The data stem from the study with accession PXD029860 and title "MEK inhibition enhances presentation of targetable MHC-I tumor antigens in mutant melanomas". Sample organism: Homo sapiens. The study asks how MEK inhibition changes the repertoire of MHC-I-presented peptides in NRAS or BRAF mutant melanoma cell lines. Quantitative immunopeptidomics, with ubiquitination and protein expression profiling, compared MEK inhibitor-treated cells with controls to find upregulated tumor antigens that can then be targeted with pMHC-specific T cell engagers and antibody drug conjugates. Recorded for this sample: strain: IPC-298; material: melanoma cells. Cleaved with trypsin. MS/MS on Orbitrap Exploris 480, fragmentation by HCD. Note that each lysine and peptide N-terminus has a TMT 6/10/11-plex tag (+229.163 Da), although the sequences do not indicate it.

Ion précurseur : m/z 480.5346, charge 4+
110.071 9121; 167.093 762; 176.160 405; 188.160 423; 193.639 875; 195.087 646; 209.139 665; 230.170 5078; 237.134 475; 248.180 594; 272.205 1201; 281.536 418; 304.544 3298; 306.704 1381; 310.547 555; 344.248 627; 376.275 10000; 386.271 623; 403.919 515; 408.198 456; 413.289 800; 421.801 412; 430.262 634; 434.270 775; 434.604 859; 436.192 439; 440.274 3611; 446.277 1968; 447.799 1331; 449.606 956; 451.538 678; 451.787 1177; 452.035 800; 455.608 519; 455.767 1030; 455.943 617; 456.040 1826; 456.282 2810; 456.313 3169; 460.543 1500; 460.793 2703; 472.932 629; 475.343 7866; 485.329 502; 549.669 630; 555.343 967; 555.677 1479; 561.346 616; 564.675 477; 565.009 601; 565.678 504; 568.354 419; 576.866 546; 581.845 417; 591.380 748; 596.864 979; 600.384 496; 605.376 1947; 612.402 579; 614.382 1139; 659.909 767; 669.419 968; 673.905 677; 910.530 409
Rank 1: RVKS[+79.9663]PGSGHVK
Assignment confidence: probable, 85%
Competing matches: none in contention
Mods: phosphorylation on S4
Chemical formula: C73[13C]12H147N21[15N]3O23P
Monoisotopic mass: 1918.1122 Da
Error: -1.5 ppm
Matched intensity: 56%
Source protein: Tripartite motif-containing protein 2 (TRIM2, Q9C040)
Residues the ladder does not order: V2-K3, P5-S7
Ions assigned:
| m/z | ion |
|---|---|
| 376.275 | y1 |
| 475.343 | y2 |
| 612.402 | y3 |
| 306.704 | y3++ |
| 669.419 | y4 |
| 910.530 | y7 |
| 455.767 | y7++ |
| 386.271 | b1 |
| 193.639 | b1++ |
| 421.801 | b3++ |
| 281.536 | b3+++ |
| 413.289 | b3-NH3++ |
| 456.313 | b4-H3PO4++ |
| 576.866 | b7-H3PO4++ |
| 605.376 | b8-H3PO4++ |
| 673.905 | b9-H3PO4++ |
| 456.040 | parent-H3PO4++++ |
| 167.093 | int GH-CO |
| 195.087 | int GH |
| 209.139 | int HV-CO |
| 237.134 | int HV |
| 436.192 | int PGSGH |
| 110.071 | imm. H |
| 230.170 | intact tag |